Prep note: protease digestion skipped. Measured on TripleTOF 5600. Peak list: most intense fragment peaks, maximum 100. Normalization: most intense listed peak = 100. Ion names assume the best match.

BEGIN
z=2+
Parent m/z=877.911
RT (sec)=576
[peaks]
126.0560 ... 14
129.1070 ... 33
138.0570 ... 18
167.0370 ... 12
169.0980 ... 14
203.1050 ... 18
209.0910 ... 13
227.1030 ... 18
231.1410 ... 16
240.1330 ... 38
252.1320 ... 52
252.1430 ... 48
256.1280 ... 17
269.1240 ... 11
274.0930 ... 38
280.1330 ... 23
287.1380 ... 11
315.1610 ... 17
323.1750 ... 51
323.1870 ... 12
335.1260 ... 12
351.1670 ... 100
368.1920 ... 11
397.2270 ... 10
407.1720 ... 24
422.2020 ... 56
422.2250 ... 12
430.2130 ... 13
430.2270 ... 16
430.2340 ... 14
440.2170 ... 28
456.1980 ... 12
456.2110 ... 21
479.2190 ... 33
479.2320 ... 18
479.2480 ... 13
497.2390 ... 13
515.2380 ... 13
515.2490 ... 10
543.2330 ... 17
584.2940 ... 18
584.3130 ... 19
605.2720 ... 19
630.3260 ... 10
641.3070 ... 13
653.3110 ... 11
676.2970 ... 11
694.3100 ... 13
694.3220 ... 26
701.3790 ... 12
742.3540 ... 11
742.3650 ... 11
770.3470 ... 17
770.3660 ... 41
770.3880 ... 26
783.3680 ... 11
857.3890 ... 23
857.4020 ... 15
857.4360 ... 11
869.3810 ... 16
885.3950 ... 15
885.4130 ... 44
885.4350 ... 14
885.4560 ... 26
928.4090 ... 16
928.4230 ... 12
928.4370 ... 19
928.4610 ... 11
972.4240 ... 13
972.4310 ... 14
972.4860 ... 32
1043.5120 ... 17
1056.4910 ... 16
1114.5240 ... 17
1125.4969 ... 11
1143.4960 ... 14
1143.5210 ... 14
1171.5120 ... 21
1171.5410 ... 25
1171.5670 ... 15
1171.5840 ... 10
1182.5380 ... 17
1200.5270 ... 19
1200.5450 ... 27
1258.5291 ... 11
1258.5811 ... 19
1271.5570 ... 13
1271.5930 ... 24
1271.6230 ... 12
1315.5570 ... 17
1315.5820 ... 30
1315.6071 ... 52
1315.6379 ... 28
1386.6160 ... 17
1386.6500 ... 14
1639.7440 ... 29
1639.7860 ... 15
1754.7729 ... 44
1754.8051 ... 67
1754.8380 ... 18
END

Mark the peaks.
m/z 430.2270: y4
m/z 630.3260: y6
m/z 885.4350: y9
m/z 972.4860: y10
m/z 1043.5120: y11
m/z 1114.5240: y12
m/z 1171.5670: y13
m/z 1258.5811: y14
m/z 1315.6071: y15
m/z 1386.6500: y16
m/z 227.1030: b2
m/z 440.2170: b5
m/z 497.2390: b6
m/z 641.3070: b8
m/z 783.3680: b10
m/z 1125.4969: b14
m/z 1639.7440: b19
m/z 770.3660: y8-H2O
m/z 209.0910: b2-H2O
m/z 280.1330: b3-H2O
m/z 351.1670: b4-H2O
m/z 422.2020: b5-H2O
m/z 479.2190: b6-H2O
m/z 694.3100: b9-H2O
m/z 869.3810: parent-NH3++
m/z 1754.8380: parent
m/z 240.1330: PAA internal
m/z 256.1280: ASP internal
m/z 287.1380: AAGS internal
m/z 368.1920: PAAAG internal
m/z 456.2110: PSAAE internal
m/z 584.3130: PSAAEK internal

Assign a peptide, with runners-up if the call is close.
EPAAAGSGAASPSAAEKGEP [confident]

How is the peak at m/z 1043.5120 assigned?
What appears at m/z 1043.5120 is y11, namely the last 11 residues (ASPSAAEKGEP), charge 1+.